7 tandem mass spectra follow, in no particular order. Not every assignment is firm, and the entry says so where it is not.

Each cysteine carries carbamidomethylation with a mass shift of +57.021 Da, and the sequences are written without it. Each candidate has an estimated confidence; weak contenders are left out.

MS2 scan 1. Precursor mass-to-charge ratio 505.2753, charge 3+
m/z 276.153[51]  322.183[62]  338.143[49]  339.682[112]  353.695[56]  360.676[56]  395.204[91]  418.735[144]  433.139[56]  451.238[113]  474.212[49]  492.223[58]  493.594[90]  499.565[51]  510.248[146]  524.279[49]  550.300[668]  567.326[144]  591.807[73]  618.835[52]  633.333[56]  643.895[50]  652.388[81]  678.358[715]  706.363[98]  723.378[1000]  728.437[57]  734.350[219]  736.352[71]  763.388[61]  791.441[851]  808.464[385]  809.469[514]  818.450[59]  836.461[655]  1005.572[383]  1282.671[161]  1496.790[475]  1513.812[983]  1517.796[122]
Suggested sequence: IHAEVQLK[hydroxyisobutyryl]NYGR
Chance of being right: 0.90
Precursor mass error: -0.5 ppm
Taxon: Mus musculus
Peak annotations:
mz,ion
395.20,y3
723.38,y5
836.46,y6
418.74,y6²⁺
550.30,b5
678.36,b6
339.68,b6²⁺
791.44,b7
1005.57,b8
1282.67,b10
492.22,y4-NH3
633.33,b10-NH3²⁺
1513.81,prec
338.14,internal HAE

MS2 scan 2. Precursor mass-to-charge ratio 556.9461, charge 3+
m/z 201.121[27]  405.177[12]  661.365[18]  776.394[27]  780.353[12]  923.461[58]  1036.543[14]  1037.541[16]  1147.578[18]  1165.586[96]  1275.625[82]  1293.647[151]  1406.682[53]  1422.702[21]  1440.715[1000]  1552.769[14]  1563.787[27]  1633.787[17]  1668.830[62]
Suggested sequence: DIFQEIFDK[hydroxyisobutyryl]HYK
Chance of being right: 0.90
Precursor mass error: -1.8 ppm
Taxon: Mus musculus
Peak annotations:
mz,ion
661.37,y4
776.39,y5
923.46,y6
1036.54,y7
1165.59,y8
1293.65,y9
1440.72,y10
1147.58,y8-H2O
1275.63,y9-H2O
1422.70,y10-H2O
201.12,a2
1668.83,prec
405.18,internal FQE
1037.54,y7+i

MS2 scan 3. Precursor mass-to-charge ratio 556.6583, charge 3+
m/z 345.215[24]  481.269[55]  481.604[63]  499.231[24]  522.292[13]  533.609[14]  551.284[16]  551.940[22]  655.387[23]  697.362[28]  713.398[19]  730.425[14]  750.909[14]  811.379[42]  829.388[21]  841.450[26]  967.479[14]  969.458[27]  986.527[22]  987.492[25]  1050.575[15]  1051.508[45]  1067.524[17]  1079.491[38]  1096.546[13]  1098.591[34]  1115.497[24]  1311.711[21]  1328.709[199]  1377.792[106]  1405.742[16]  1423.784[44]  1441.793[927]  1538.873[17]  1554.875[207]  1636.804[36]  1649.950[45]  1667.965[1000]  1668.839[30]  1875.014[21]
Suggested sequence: none found

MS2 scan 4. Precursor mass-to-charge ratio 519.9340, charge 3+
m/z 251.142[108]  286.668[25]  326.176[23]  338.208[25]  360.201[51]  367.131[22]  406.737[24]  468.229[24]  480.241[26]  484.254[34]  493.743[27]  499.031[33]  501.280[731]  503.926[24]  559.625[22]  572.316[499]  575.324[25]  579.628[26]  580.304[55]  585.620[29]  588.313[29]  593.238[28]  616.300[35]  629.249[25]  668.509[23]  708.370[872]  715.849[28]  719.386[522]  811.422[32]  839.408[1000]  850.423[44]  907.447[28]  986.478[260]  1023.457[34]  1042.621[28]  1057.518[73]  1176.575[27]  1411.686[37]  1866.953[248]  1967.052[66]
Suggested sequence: HIK[hydroxyisobutyryl]DAGMFAPTQR
Chance of being right: 0.90
Precursor mass error: +2.1 ppm
Taxon: Mus musculus
Peak annotations:
mz,ion
501.28,y4
251.14,y4²⁺
572.32,y5
719.39,y6
360.20,y6²⁺
850.42,y7
907.45,y8
580.30,b4
326.18,b5²⁺
708.37,b6
839.41,b7
986.48,b8
493.74,b8²⁺
1057.52,b9
484.25,y4-NH3

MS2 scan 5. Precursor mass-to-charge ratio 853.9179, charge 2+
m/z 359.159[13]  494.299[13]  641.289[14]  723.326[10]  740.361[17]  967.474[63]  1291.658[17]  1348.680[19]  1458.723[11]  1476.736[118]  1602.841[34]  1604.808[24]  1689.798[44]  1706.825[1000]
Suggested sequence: TEQGPQVDETQFK[Lactyl]K
Chance of being right: 0.40
Other possibilities: none of these - 0.60
Peak annotations:
mz,ion
494.30,y3
967.47,y7
1291.66,y10
1348.68,y11
1476.74,y12
359.16,b3
641.29,b6
740.36,b7
1458.72,y12-H2O
1706.83,prec

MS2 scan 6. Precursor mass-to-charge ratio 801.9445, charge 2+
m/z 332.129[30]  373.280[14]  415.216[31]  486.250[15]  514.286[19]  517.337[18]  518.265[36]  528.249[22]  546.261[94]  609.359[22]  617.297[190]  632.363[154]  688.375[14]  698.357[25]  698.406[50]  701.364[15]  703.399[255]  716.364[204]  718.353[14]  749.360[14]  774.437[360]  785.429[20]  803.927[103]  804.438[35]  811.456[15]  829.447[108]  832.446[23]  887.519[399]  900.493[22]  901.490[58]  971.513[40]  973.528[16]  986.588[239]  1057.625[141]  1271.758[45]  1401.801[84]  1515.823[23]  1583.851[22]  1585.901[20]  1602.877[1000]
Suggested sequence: MAEK[hydroxyisobutyryl]AVLAAN[Deamidated]GSILK
Chance of being right: 0.90
Precursor mass error: +2.9 ppm
Peak annotations:
mz,ion
373.28,y3
517.34,y5
632.36,y6
703.40,y7
774.44,y8
887.52,y9
986.59,y10
1057.63,y11
1271.76,y12
332.13,b3
546.26,b4
617.30,b5
716.36,b6
829.45,b7
900.49,b8
971.51,b9
528.25,b4-H2O
698.36,b6-H2O
518.27,a4
688.38,a6
1602.88,prec
415.22,internal AEK[hydroxyisobutyryl]
514.29,internal EK[hydroxyisobutyryl]AV

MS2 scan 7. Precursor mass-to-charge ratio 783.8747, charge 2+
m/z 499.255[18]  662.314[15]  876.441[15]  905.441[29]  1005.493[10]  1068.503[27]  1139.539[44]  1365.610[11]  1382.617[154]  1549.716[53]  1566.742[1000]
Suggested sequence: AINEAYK[hydroxyisobutyryl]EDYHK
Chance of being right: 0.90
Precursor mass error: -0.9 ppm
Peak annotations:
mz,ion
905.44,y6
1068.50,y7
1139.54,y8
1382.62,y10
499.26,b5
662.31,b6
876.44,b7
1005.49,b8
1365.61,y10-NH3
1566.74,prec

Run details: The sample is from Mus musculus. Protein cleavage by trypsin. Acquisition instrument: timsTOF Pro. The peak lists were processed by MaxQuant, which moves fragments of known charge to their 1+ m/z.